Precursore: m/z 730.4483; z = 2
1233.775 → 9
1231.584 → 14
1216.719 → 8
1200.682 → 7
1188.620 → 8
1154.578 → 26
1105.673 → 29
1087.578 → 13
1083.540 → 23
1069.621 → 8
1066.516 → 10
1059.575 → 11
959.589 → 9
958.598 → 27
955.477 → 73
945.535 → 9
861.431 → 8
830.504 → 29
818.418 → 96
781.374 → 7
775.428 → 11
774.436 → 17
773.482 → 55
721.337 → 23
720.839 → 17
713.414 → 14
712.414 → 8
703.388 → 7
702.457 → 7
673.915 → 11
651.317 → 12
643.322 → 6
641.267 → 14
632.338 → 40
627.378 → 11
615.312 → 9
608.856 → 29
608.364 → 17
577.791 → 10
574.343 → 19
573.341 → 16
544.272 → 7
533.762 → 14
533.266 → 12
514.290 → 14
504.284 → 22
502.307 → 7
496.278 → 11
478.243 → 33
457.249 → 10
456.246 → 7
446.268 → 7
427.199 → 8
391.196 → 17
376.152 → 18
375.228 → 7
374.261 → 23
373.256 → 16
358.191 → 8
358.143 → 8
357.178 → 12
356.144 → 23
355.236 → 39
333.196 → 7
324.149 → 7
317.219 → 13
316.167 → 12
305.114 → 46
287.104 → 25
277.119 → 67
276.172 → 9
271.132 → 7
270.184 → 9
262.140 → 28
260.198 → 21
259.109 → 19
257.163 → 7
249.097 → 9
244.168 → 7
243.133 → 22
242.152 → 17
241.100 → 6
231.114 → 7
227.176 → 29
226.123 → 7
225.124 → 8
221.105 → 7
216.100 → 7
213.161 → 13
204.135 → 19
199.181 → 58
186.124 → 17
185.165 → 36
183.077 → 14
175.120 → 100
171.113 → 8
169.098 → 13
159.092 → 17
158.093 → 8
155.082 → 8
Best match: LLQFKPTTTLIK[Carbamidomethyl] (0.55); else LLQFK[Carbamidomethyl]PTTTLIK (0.15); else anything else (0.30)
Neutral mass: 1458.882 Da
What each peak is, taking the likeliest candidate:
ion	m/z
y1	204.135
y2	317.219
y7	830.504
y8	958.598
y9	1105.673
y11²⁺	673.915
b2	227.176
b3	355.236
b4	502.307
y1-H2O	186.124
y10-H2O²⁺	608.364
y10-NH3²⁺	608.856
a2	199.181

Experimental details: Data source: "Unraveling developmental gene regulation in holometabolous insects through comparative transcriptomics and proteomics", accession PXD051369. Origin (species): Bombyx mori. Sample conditions: material: whole animal; time: pupa, day 3 post-pupation; stage: pupa. Digestion: trypsin. Data were collected with HCD fragmentation on Orbitrap Exploris 480.